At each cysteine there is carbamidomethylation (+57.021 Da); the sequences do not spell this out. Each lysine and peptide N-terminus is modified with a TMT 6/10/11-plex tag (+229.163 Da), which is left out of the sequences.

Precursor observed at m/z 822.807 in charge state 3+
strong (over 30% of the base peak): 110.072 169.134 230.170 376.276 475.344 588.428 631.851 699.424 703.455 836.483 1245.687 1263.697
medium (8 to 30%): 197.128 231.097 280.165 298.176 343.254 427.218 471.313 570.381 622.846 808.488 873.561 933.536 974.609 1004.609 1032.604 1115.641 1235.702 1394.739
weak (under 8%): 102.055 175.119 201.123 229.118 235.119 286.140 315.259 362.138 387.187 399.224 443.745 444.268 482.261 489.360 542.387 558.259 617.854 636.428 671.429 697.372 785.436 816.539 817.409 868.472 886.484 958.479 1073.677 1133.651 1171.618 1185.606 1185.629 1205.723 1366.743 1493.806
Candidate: IQVEHPVTEMVTGIDLVK
Confidence: almost certain
Runners-up: none found
PTMs: only the fixed ones; Formula: C105[13C]8H190N24[15N]2O32S; Monoisotopic mass: 2465.3969 Da; Share of listed intensity explained: 81%; Bond coverage: 17 of 17; Neutral mass: 2465.399 Da; Residues the ladder does not order: none
Annotated peaks: b5+ = 836.48 | y1+ = 376.28 | b4+ = 699.42 | imm(H) = 110.07 | y3+ = 588.43 | whole tag = 230.17 | y2+ = 475.34 | b9++ = 631.85 | y4+ = 703.46 | PV-CO internal = 169.13 | a7+ = 1004.61 | b7+ = 1032.60 | PVTE internal = 427.22 | b2+ = 471.31 | a5+ = 808.49 | y7+ = 974.61 | b8-H2O+ = 1115.64 | y6+ = 873.56 | b9-H2O++ = 622.85 | b3+ = 570.38 | PV internal = 197.13 | PVT-H2O internal = 280.17 | b1+ = 343.25 | b6+ = 933.54 | PVT internal = 298.18 | TE internal = 231.10 | b8+ = 1133.65 | HP internal = 235.12 | TGID internal = 387.19 | y5+ = 816.54 | TEM internal = 362.14 | PVTEM internal = 558.26 | a4+ = 671.43 | a1+ = 315.26 | VT internal = 201.12 | a3+ = 542.39 | y8+ = 1073.68 | b10++ = 697.37 | GID internal = 286.14 | GIDL internal = 399.22 | imm(E) = 102.06 | VE internal = 229.12

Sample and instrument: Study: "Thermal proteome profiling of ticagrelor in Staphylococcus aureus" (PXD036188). Taxon: Staphylococcus aureus. Recorded for this sample: tmt mix: ticagrelor doses and temperatures (2D thermal proteome profiling). Enzyme: trypsin. The mass spectrometer used for acquisition was Q Exactive.